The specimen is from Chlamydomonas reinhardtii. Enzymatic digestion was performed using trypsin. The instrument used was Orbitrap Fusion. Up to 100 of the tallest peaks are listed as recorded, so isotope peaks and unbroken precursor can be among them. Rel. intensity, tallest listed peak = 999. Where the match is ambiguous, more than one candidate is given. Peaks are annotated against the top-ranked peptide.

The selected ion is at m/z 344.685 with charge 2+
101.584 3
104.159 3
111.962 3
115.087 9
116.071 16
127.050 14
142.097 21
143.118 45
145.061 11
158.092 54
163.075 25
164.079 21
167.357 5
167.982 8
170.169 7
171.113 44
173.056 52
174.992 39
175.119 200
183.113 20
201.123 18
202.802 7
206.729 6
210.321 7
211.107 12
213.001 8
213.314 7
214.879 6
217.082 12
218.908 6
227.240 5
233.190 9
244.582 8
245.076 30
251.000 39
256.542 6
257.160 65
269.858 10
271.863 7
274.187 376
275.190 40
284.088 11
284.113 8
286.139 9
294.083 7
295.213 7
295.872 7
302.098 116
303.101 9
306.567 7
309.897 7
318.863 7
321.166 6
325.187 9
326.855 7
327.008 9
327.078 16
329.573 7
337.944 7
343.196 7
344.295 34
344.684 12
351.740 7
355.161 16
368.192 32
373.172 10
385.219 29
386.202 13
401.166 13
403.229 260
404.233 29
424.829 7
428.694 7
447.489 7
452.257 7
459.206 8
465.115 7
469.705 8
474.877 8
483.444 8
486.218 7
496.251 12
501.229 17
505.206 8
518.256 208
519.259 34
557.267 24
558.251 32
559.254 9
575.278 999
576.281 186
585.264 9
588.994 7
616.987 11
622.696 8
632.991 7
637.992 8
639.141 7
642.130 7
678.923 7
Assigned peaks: 575.278 is y6 | 403.229 is y4 | 518.256 is y5 | 576.281 is y6 M+1 | 173.056 is GD internal | 143.118 is a2 | 171.113 is b2 | 519.259 is y5 M+1 | 558.251 is y6-NH3 | 404.233 is y4 M+1 | 385.219 is y4-H2O | 557.267 is y6-H2O | 201.123 is y2-NH3 | 501.229 is y5-NH3 | 386.202 is y4-NH3 | 344.684 is precursor++ | 145.061 is GD-CO internal | 286.139 is b3 | 559.254 is y6-NH3 M+1
Suggested sequence: LGDANAK
ID confidence: 0.95
Close rivals: none found
Molecular formula: C28H49N9O11 | Backbone bonds with an ion: 3 of 6 | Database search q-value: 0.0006 | Protein match: TOG domain-containing protein (CHLRE_06g278219v5, A0A2K3DP87) | Protein positions: 1357-1363